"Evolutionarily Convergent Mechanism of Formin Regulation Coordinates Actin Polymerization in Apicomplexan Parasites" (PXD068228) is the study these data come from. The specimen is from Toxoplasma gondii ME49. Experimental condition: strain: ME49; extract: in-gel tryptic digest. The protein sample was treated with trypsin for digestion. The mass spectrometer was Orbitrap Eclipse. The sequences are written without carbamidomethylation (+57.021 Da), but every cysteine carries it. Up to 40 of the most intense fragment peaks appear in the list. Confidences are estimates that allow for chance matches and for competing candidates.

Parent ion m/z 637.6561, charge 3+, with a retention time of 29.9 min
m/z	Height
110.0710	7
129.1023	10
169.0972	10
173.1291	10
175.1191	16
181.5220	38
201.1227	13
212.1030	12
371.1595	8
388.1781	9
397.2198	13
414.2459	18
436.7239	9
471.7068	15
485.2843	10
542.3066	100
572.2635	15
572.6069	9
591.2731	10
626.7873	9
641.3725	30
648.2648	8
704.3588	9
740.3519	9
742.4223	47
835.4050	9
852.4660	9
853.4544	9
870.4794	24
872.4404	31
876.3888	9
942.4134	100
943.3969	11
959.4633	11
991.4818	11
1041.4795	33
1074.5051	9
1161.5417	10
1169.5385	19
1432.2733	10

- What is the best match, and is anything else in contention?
  ACRPSPASDVQTVGAPAAR
Confidence: near certain, 99%

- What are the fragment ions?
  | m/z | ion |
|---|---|
| 542.3066 | y(6) |
| 942.4134 | b(9) |
| 742.4223 | y(8) |
| 1041.4795 | b(10) |
| 641.3725 | y(7) |
| 870.4794 | y(9) |
| 1169.5385 | b(11) |
| 414.2459 | y(4) |
| 175.1191 | y(1) |
| 471.7068 | b(9) 2+ |
| 572.2635 | b(5) |
| 201.1227 | int TV |
| 397.2198 | y(4)-NH3 |
| 485.2843 | y(5) |
| 169.0972 | int PA |
| 173.1291 | int TV-CO |
| 853.4544 | y(9)-NH3 |
| 852.4660 | y(9)-H2O |
| 626.7873 | b(12)-H2O 2+ |
| 388.1781 | b(3) |
| 740.3519 | b(7) |
| 371.1595 | int PASD |

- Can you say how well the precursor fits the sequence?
  Against the calculated m/z of 637.6549, the error is +1.9 ppm.

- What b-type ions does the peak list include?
  b3, b5, b7, b9, b10 and b11.

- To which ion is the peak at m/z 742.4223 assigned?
  The annotation at m/z 742.4223 is y(8), which stands for the last 8 residues (TVGAPAAR), charge 1+.

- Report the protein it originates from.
  Transporter, major facilitator family protein (TGME49_229150, S8F381), residues 28 to 46.